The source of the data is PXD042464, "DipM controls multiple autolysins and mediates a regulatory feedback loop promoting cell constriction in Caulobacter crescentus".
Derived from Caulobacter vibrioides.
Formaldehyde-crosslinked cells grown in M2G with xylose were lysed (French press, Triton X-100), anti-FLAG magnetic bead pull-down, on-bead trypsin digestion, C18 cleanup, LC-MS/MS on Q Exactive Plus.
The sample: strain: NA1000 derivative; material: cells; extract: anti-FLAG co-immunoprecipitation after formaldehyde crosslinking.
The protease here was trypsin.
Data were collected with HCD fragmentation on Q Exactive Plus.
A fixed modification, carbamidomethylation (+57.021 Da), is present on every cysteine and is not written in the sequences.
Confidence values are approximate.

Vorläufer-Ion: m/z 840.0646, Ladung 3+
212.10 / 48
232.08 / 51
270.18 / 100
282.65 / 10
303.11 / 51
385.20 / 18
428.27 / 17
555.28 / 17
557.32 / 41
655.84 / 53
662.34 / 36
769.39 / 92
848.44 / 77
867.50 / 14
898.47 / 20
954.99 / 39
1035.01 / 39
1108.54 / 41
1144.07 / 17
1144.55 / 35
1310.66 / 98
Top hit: ACAFCNVTTGLPTQLDPDEPRR
Confidence: 0.90
Modified residues: only the fixed ones | Chemical formula: C105H168N32O36S2 | Calculated monoisotopic mass: 2517.1740 Da | Precursor error: -0.8 ppm | Cleavages seen: 9 of 21 | Protein's organism: Caulobacter vibrioides | Observed mass: 2517.172 Da | Residues the ladder does not order: A1-C2, N6-V7, T8-L11, P12-D16, P17-D18, P20-R22
Assigned peaks:
428.27  y3
557.32  y4
769.39  y6
385.20  y6^2
662.34  y11^2
848.44  y15^2
954.99  y17^2
1035.01  y18^2
1108.54  y19^2
232.08  b2
303.11  b3
555.28  internal PTQLD